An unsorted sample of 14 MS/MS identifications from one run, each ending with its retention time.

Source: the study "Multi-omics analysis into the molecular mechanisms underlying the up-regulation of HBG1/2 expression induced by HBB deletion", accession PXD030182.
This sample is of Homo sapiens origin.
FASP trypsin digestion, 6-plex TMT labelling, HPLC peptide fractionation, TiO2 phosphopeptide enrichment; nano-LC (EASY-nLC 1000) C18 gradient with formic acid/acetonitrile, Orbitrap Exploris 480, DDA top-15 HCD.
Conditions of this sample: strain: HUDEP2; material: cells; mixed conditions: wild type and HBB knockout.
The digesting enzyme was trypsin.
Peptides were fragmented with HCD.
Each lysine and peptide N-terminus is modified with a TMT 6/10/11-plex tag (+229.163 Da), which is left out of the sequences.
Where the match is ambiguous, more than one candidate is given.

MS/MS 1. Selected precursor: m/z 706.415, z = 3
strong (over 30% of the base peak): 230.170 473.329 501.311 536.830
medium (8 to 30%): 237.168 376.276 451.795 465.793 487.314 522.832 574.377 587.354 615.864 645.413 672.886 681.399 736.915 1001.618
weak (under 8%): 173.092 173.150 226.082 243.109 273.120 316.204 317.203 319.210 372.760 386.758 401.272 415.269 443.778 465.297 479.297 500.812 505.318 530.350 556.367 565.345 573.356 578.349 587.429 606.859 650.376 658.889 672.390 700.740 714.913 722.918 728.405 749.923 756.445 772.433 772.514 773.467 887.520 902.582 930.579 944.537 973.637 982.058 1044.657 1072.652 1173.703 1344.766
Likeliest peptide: KGQGTAATGNQATPK, near certain, 99%
Peak annotations: 376.276 = y_1, 473.329 = y_2, 237.168 = y_2²⁺, 574.377 = y_3, 645.413 = y_4, 773.467 = y_5, 887.520 = y_6, 944.537 = y_7, 587.429 = b_1, 772.514 = b_3, 386.758 = b_3²⁺, 415.269 = b_4²⁺, 930.579 = b_5, 465.793 = b_5²⁺, 1001.618 = b_6, 501.311 = b_6²⁺, 1072.652 = b_7, 536.830 = b_7²⁺, 1173.703 = b_8, 587.354 = b_8²⁺, 615.864 = b_9²⁺, 1344.766 = b_10, 672.886 = b_10²⁺, 736.915 = b_11²⁺, 772.433 = b_12²⁺, 556.367 = y_3-H2O, 756.445 = y_5-NH3, 578.349 = b_8-H2O²⁺, 606.859 = b_9-H2O²⁺, 728.405 = b_11-NH3²⁺, 902.582 = a_5, 1044.657 = a_7, 700.740 = parent-NH3³⁺, 173.092 = int(TA), 243.109 = int(NQ), 273.120 = int(TGN), 230.170 = cleaved tag
Retention time: 32.9 min

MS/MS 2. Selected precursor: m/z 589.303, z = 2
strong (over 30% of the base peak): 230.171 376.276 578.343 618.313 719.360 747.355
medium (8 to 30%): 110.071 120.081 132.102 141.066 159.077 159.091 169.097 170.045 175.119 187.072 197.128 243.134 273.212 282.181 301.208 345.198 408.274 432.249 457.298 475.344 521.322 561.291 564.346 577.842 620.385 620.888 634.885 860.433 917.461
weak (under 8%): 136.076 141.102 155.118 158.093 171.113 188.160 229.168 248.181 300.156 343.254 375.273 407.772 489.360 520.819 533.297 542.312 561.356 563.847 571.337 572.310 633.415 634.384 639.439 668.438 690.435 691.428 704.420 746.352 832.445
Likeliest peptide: AMEGELGEL, near certain, 99%
Peak annotations: 132.102 = y_1, 746.352 = y_7, 301.208 = b_1, 432.249 = b_2, 561.291 = b_3, 618.313 = b_4, 747.355 = b_5, 860.433 = b_6, 917.461 = b_7, 243.134 = y_2-H2O, 300.156 = y_3-H2O, 273.212 = a_1, 533.297 = a_3, 719.360 = a_5, 832.445 = a_6, 230.171 = cleaved tag
Retention time: 88.1 min

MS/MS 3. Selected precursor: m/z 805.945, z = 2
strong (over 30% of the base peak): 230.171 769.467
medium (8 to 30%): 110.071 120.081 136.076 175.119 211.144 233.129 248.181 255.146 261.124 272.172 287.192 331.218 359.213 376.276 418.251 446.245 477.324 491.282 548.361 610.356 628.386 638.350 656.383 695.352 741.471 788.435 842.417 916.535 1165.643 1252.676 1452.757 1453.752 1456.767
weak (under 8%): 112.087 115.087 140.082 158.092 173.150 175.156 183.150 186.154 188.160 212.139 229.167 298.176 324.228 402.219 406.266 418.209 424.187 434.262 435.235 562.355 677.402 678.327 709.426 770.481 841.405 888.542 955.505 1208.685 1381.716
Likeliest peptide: ESPLLFPYYPR, near certain, 99%
Peak annotations: 175.119 = y_1, 272.172 = y_2, 435.235 = y_3, 695.352 = y_5, 842.417 = y_6, 955.505 = y_7, 1165.643 = y_9, 1252.676 = y_10, 359.213 = b_1, 446.245 = b_2, 656.383 = b_4, 769.467 = b_5, 916.535 = b_6, 158.092 = y_1-NH3, 255.146 = y_2-NH3, 418.209 = y_3-NH3, 678.327 = y_5-NH3, 331.218 = a_1, 418.251 = a_2, 628.386 = a_4, 741.471 = a_5, 888.542 = a_6, 183.150 = int(PL-CO), 211.144 = int(PL), 233.129 = int(PY-CO), 261.124 = int(PY), 298.176 = int(SPL), 324.228 = int(PLL), 424.187 = int(PYY), 112.087 = R-NH3 immonium, 120.081 = F immonium, 136.076 = Y immonium, 230.171 = cleaved tag
Retention time: 103.2 min

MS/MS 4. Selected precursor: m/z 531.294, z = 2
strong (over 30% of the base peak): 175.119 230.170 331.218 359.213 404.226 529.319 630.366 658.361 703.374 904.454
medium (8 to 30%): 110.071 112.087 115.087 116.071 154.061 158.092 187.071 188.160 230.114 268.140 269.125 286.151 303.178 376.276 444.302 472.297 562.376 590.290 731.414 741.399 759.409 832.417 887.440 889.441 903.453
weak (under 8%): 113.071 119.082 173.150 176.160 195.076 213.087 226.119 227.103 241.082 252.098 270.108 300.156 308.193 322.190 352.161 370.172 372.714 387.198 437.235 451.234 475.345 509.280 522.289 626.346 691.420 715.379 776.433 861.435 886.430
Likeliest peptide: ELGETQR, near certain, 99%
Peak annotations: 175.119 = y_1, 303.178 = y_2, 404.226 = y_3, 590.290 = y_5, 703.374 = y_6, 359.213 = b_1, 472.297 = b_2, 529.319 = b_3, 658.361 = b_4, 759.409 = b_5, 158.092 = y_1-NH3, 286.151 = y_2-NH3, 387.198 = y_3-NH3, 741.399 = b_5-H2O, 331.218 = a_1, 444.302 = a_2, 630.366 = a_4, 731.414 = a_5, 522.289 = parent-H2O²⁺, 187.071 = int(GE), 230.114 = int(TQ), 300.156 = int(LGE), 112.087 = R-NH3 immonium, 230.170 = cleaved tag
Retention time: 25.2 min

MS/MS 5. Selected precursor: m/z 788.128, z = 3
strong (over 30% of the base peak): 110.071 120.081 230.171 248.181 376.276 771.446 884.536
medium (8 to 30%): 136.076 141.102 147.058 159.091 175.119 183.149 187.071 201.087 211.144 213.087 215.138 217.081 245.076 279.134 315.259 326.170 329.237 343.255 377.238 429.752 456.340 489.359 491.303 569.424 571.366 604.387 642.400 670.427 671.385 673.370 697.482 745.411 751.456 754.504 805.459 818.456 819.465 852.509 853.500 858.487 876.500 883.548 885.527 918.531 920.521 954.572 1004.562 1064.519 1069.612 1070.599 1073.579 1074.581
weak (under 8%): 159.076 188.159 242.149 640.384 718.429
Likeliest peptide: LLLQGEADQSLLTFIDK, near certain, 99%
Peak annotations: 376.276 = y_1, 491.303 = y_2, 604.387 = y_3, 751.456 = y_4, 852.509 = y_5, 343.255 = b_1, 456.340 = b_2, 569.424 = b_3, 697.482 = b_4, 754.504 = b_5, 883.548 = b_6, 1069.612 = b_8, 315.259 = a_1, 120.081 = F immonium, 230.171 = cleaved tag
Retention time: 117.7 min

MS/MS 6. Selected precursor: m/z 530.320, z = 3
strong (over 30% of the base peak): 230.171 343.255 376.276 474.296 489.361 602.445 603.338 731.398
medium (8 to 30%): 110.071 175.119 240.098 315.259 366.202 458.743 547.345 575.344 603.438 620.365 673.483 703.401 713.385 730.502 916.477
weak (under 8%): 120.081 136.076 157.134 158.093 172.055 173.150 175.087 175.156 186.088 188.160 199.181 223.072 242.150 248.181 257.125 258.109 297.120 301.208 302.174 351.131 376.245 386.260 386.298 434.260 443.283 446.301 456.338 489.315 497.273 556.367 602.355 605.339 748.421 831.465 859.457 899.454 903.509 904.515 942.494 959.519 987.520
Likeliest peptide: LMEQQGALLK, near certain, 99%
Peak annotations: 376.276 = y_1, 489.361 = y_2, 602.445 = y_3, 673.483 = y_4, 730.502 = y_5, 343.255 = b_1, 474.296 = b_2, 603.338 = b_3, 731.398 = b_4, 859.457 = b_5, 916.477 = b_6, 987.520 = b_7, 713.385 = b_4-H2O, 899.454 = b_6-NH3, 315.259 = a_1, 446.301 = a_2, 575.344 = a_3, 703.401 = a_4, 831.465 = a_5, 959.519 = a_7, 158.093 = int(QG-CO), 186.088 = int(QG), 240.098 = int(EQ-H2O), 242.150 = int(GAL), 257.125 = int(QQ), 258.109 = int(EQ), 230.171 = cleaved tag
Retention time: 83.5 min

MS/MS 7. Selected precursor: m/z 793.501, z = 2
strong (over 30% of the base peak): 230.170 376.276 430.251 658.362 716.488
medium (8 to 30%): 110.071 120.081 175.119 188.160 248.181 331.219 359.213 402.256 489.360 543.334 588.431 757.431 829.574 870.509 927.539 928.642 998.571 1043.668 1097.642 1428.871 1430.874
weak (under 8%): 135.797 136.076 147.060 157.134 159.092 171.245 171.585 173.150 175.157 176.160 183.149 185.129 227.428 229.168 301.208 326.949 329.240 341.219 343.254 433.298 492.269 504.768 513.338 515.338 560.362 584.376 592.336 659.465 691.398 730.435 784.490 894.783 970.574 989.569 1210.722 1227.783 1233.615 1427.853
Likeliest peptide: EALDVLGAVLK, near certain, 99%
Peak annotations: 376.276 = y_1, 489.360 = y_2, 588.431 = y_3, 659.465 = y_4, 716.488 = y_5, 829.574 = y_6, 928.642 = y_7, 1043.668 = y_8, 1227.783 = y_10, 359.213 = b_1, 430.251 = b_2, 543.334 = b_3, 658.362 = b_4, 757.431 = b_5, 870.509 = b_6, 927.539 = b_7, 998.571 = b_8, 1097.642 = b_9, 1210.722 = b_10, 331.219 = a_1, 402.256 = a_2, 515.338 = a_3, 970.574 = a_8, 784.490 = parent-H2O²⁺, 157.134 = int(AL-CO), 185.129 = int(AL), 341.219 = int(VLGA), 230.170 = cleaved tag
Retention time: 115.7 min

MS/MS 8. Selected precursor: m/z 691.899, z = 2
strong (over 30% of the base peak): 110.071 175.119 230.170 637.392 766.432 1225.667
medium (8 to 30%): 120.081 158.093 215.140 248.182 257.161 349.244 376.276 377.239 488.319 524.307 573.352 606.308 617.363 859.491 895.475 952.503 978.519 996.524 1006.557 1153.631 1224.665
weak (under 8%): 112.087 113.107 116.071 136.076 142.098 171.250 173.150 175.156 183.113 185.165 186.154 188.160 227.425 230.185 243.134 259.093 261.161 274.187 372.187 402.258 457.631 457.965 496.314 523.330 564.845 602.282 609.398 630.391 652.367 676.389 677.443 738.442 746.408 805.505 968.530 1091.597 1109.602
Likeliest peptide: FFLEETLVR, near certain, 99%
Peak annotations: 175.119 = y_1, 274.187 = y_2, 488.319 = y_4, 617.363 = y_5, 746.408 = y_6, 859.491 = y_7, 1006.557 = y_8, 377.239 = b_1, 524.307 = b_2, 637.392 = b_3, 766.432 = b_4, 895.475 = b_5, 996.524 = b_6, 1109.602 = b_7, 158.093 = y_1-NH3, 257.161 = y_2-NH3, 978.519 = b_6-H2O, 1091.597 = b_7-H2O, 349.244 = a_1, 496.314 = a_2, 609.398 = a_3, 738.442 = a_4, 968.530 = a_6, 215.140 = int(TL), 243.134 = int(LE), 259.093 = int(EE), 261.161 = int(FL), 112.087 = R-NH3 immonium, 120.081 = F immonium, 230.170 = cleaved tag
Retention time: 108.7 min

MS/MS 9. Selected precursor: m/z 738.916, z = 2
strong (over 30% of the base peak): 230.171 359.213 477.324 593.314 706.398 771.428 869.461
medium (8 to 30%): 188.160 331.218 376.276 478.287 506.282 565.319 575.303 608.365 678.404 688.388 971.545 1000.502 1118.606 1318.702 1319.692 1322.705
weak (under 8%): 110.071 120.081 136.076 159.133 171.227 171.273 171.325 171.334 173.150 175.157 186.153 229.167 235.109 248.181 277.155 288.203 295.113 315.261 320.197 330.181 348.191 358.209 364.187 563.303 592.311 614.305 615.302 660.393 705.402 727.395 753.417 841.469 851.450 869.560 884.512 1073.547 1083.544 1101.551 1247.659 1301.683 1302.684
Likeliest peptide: EFSIYMTK, near certain, 99%
Peak annotations: 376.276 = y_1, 477.324 = y_2, 608.365 = y_3, 771.428 = y_4, 884.512 = y_5, 971.545 = y_6, 1118.606 = y_7, 359.213 = b_1, 506.282 = b_2, 593.314 = b_3, 706.398 = b_4, 869.461 = b_5, 1000.502 = b_6, 1101.551 = b_7, 753.417 = y_4-H2O, 575.303 = b_3-H2O, 688.388 = b_4-H2O, 851.450 = b_5-H2O, 1083.544 = b_7-H2O, 331.218 = a_1, 478.287 = a_2, 565.319 = a_3, 678.404 = a_4, 841.469 = a_5, 235.109 = int(FS), 277.155 = int(IY), 295.113 = int(YM), 330.181 = int(FSI-H2O), 348.191 = int(FSI), 364.187 = int(SIY), 120.081 = F immonium, 136.076 = Y immonium, 230.171 = cleaved tag
Retention time: 89.8 min

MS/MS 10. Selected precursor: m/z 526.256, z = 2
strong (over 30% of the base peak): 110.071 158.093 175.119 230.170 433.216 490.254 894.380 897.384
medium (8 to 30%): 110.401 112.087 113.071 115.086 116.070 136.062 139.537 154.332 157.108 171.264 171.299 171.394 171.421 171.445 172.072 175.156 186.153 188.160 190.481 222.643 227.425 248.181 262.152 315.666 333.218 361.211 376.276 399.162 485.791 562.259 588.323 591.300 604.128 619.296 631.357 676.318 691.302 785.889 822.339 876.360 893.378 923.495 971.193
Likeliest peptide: MEEGNSR, near certain, 99%
Peak annotations: 175.119 = y_1, 262.152 = y_2, 433.216 = y_4, 562.259 = y_5, 691.302 = y_6, 361.211 = b_1, 490.254 = b_2, 619.296 = b_3, 676.318 = b_4, 157.108 = y_1-H2O, 158.093 = y_1-NH3, 333.218 = a_1, 591.300 = a_3, 112.087 = R-NH3 immonium, 230.170 = cleaved tag
Retention time: 18.6 min

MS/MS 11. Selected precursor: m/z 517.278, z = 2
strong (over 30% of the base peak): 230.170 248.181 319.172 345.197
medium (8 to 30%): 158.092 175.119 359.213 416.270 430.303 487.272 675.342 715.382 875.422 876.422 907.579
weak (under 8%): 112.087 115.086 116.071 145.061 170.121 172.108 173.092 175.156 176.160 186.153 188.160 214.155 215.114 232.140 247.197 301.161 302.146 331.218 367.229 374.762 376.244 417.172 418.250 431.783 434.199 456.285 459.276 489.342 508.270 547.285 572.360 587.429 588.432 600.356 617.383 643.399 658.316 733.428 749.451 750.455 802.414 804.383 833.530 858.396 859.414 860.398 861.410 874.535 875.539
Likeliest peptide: EQLDSGR, near certain, 99%
Peak annotations: 175.119 = y_1, 232.140 = y_2, 319.172 = y_3, 434.199 = y_4, 547.285 = y_5, 675.342 = y_6, 359.213 = b_1, 487.272 = b_2, 600.356 = b_3, 715.382 = b_4, 802.414 = b_5, 158.092 = y_1-NH3, 215.114 = y_2-NH3, 301.161 = y_3-H2O, 302.146 = y_3-NH3, 417.172 = y_4-NH3, 658.316 = y_6-NH3, 331.218 = a_1, 459.276 = a_2, 572.360 = a_3, 508.270 = parent-H2O²⁺, 145.061 = int(SG), 112.087 = R-NH3 immonium, 230.170 = cleaved tag
Retention time: 22.9 min

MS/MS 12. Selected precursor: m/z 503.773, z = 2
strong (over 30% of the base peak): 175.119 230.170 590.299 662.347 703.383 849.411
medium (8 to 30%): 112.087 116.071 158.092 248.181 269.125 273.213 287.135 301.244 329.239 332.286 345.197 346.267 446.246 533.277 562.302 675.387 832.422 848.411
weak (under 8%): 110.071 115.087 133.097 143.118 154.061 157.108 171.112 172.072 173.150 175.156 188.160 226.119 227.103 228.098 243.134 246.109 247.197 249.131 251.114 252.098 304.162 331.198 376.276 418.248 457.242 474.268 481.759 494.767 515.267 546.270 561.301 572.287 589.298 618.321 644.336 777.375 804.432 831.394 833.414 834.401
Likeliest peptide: DTSGLER, near certain, 99%
Peak annotations: 175.119 = y_1, 304.162 = y_2, 474.268 = y_4, 561.301 = y_5, 662.347 = y_6, 345.197 = b_1, 446.246 = b_2, 533.277 = b_3, 590.299 = b_4, 703.383 = b_5, 832.422 = b_6, 157.108 = y_1-H2O, 158.092 = y_1-NH3, 287.135 = y_2-NH3, 457.242 = y_4-NH3, 644.336 = y_6-H2O, 515.267 = b_3-H2O, 572.287 = b_4-H2O, 418.248 = a_2, 562.302 = a_4, 675.387 = a_5, 804.432 = a_6, 494.767 = parent-H2O²⁺, 143.118 = int(GL-CO), 171.112 = int(GL), 228.098 = int(TSG-H2O), 243.134 = int(LE), 246.109 = int(TSG), 112.087 = R-NH3 immonium, 230.170 = cleaved tag
Retention time: 25.2 min

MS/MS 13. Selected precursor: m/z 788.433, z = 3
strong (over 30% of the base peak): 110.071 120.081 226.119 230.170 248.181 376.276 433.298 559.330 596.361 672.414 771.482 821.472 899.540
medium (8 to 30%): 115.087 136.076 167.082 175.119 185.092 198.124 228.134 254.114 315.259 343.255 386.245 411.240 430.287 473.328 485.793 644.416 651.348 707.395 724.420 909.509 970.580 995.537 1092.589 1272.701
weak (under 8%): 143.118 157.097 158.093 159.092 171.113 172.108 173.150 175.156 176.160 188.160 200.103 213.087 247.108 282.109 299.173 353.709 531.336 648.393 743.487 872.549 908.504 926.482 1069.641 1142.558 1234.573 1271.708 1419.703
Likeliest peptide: LSELVQAVSDPSSPQYGK, near certain, 99%
Peak annotations: 376.276 = y_1, 433.298 = y_2, 596.361 = y_3, 724.420 = y_4, 821.472 = y_5, 411.240 = y_5²⁺, 908.504 = y_6, 995.537 = y_7, 1092.589 = y_8, 343.255 = b_1, 430.287 = b_2, 559.330 = b_3, 672.414 = b_4, 771.482 = b_5, 899.540 = b_6, 970.580 = b_7, 1069.641 = b_8, 1271.708 = b_10, 707.395 = y_4-NH3, 315.259 = a_1, 531.336 = a_3, 644.416 = a_4, 743.487 = a_5, 143.118 = int(AV-CO), 157.097 = int(PS-CO), 167.082 = int(PS-H2O), 171.113 = int(AV), 172.108 = int(QA-CO), 185.092 = int(PS), 198.124 = int(PQ-CO), 200.103 = int(QA), 213.087 = int(DP), 226.119 = int(PQ), 228.134 = int(VQ), 299.173 = int(VQA), 136.076 = Y immonium, 230.170 = cleaved tag, 1272.701 = b_10 13C
Retention time: 108.1 min

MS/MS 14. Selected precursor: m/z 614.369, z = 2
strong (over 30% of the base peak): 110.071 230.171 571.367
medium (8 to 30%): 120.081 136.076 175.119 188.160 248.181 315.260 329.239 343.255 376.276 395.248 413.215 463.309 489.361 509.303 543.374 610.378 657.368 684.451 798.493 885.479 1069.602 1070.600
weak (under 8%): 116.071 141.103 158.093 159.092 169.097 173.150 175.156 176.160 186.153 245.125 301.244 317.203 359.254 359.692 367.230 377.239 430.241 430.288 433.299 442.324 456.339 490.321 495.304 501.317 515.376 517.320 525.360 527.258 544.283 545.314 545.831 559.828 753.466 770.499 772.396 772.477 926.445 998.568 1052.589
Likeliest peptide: LLDLNPASR, near certain, 99%
Peak annotations: 175.119 = y_1, 430.241 = y_4, 544.283 = y_5, 657.368 = y_6, 772.396 = y_7, 885.479 = y_8, 343.255 = b_1, 456.339 = b_2, 571.367 = b_3, 684.451 = b_4, 798.493 = b_5, 158.093 = y_1-NH3, 245.125 = y_2-NH3, 413.215 = y_4-NH3, 527.258 = y_5-NH3, 315.260 = a_1, 543.374 = a_3, 770.499 = a_5, 230.171 = cleaved tag
Retention time: 80.4 min